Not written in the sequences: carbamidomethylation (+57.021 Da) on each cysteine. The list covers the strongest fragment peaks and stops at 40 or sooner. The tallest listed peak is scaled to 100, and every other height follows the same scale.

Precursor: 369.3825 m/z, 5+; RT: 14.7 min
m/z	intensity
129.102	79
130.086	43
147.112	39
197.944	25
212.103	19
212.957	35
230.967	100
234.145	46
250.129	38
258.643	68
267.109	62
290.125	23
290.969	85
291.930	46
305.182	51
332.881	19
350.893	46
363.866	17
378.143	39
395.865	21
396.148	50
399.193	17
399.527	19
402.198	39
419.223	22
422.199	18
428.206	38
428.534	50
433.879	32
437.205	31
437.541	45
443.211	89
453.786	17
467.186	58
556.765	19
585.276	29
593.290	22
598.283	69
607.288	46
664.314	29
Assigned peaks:
y1 +K: 147.112
y2 +S: 234.145
y3 +A: 305.182
y4 +N: 419.223
y5++ +P: 258.643
b2 +HE: 267.109
b3 +E: 396.148
b4 +A: 467.186
b10++: 556.765
b11++ +T: 607.288
b12++ +N: 664.314
b12+++: 443.211
y1-H2O: 129.102
y1-NH3: 130.086
y4-NH3: 402.198
y5-NH3++: 250.129
b3-H2O: 378.143
b11-H2O++: 598.283
internal NP: 212.103
Best match: HEEAPGHRPTTNPNASK - 0.99
Molecular formula: C76H119N27O27
Monoisotopic mass: 1841.8769 Da
Share of listed intensity explained: 55%
Cleavages seen: 10 of 16
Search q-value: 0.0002
Species: Homo sapiens
Order not fixed by the main ion series: H1-E2, P5-T10

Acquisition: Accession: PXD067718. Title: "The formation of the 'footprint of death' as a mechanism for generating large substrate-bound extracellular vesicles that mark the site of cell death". The sample was obtained from Homo sapiens. Recorded for this sample: strain: A431; treatment: BH3-mimetic cocktail (ABT-737 plus S63845); dose: 2.5 µM ABT-737, 0.5 µM S63845. The protease here was trypsin. These are HCD spectra acquired on Orbitrap Eclipse.